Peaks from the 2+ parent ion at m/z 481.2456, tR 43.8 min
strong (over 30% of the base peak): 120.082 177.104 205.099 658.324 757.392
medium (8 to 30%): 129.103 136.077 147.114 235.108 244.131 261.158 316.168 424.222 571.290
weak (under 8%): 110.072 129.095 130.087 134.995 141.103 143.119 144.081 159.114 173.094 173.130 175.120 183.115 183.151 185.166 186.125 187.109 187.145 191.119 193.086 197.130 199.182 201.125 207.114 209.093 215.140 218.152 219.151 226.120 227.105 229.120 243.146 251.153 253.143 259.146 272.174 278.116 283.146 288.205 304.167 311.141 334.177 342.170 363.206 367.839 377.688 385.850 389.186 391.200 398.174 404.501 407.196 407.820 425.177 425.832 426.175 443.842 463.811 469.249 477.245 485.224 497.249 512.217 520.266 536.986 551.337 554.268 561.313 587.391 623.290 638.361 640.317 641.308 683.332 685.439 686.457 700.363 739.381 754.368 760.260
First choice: GFVSFYNK
Probability: 0.99
Calculated monoisotopic mass: 960.4705 Da
Error: +6.4 ppm
Organism: Homo sapiens
Precursor neutral mass: 960.477 Da
Stretches of unproven order: G1-F2
Annotated peaks:
147.11 y1
261.16 y2
424.22 y3
571.29 y4
658.32 y5
757.39 y6
205.10 b2
304.17 b3
391.20 b4
129.10 y1-H2O
130.09 y1-NH3
243.15 y2-H2O
244.13 y2-NH3
407.20 y3-NH3
554.27 y4-NH3
640.32 y5-H2O
739.38 y6-H2O
177.10 a2
363.21 a4
159.11 internal-VS-CO
187.11 internal-VS
207.11 internal-SF-CO
235.11 internal-SF
278.12 internal-YN
283.15 internal-FY-CO
311.14 internal-FY
316.17 internal-FVS-H2O
334.18 internal-FVS
398.17 internal-SFY
512.22 internal-SFYN
120.08 Imm-F
136.08 Imm-Y

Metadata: Material from Homo sapiens was analysed. Fragmentation: HCD.